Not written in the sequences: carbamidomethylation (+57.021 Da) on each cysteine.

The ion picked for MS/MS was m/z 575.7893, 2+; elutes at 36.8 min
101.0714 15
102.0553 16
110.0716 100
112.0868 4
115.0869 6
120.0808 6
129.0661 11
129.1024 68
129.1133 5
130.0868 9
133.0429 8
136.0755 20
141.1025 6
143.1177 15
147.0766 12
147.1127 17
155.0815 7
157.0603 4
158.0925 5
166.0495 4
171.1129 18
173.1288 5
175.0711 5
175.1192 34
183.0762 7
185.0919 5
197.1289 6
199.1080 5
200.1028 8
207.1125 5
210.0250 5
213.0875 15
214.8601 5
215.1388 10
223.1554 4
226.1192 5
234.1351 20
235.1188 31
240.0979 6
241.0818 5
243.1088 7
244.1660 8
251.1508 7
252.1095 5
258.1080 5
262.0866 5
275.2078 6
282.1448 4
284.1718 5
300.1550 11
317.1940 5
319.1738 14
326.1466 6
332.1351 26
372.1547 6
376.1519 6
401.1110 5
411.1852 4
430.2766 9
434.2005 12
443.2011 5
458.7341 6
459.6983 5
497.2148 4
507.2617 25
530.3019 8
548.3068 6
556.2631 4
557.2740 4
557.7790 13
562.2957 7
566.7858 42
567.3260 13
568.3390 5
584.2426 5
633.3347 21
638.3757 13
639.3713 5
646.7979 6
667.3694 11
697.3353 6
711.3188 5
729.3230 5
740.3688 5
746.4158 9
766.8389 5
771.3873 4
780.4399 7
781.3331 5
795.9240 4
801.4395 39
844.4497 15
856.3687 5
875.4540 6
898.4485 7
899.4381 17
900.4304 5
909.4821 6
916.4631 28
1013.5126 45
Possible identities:
#1 HPDYAHLAAR | very high, 99%
Error: -3.4 ppm | Bonds covered: 8 of 9 | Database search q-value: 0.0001 | Source protein: Ribonucleoside-diphosphate reductase large subunit (DPMN_107121, A0A9D4QKL4) | Residues the ladder does not order: none
Assignments: 110.0716 imm. H | 112.0868 imm. R-NH3 | 129.1133 imm. R | 136.0755 imm. Y | 158.0925 y1-NH3 | 175.1192 y1 | 185.0919 int(PD-CO) | 213.0875 int(PD) | 223.1554 int(HL-CO) | 235.1188 b2 | 251.1508 int(HL) | 284.1718 y5(2+) | 317.1940 y3 | 332.1351 b3-H2O | 376.1519 int(PDY) | 430.2766 y4 | 458.7341 y8(2+) | 507.2617 y9(2+) | 566.7858 prec-H2O(2+) | 584.2426 b5 | 638.3757 y6 | 801.4395 y7 | 898.4485 y8-H2O | 899.4381 y8-NH3 | 916.4631 y8 | 1013.5126 y9
Likely also present: SSQECEQEIAKDSGR/3 at m/z 575.25, with 175.0711 b2 | 319.1738 y3 | 434.2005 y4 | 562.2957 y5 | 633.3347 y6 | 746.4158 y7 | 875.4540 y8

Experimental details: Source species: Dreissena rostriformis bugensis. Quagga mussels (Dreissena bugensis) were exposed for nine days to microplastic particles of polyamide, polyethylene terephthalate, polystyrene or polylactic acid, or to ground mussel shell as a natural particle control. Behaviour, antioxidant enzyme activity and the digestive gland proteome were compared between exposure groups. The digest was prepared with trypsin. Instrument of acquisition: Q Exactive HF-X.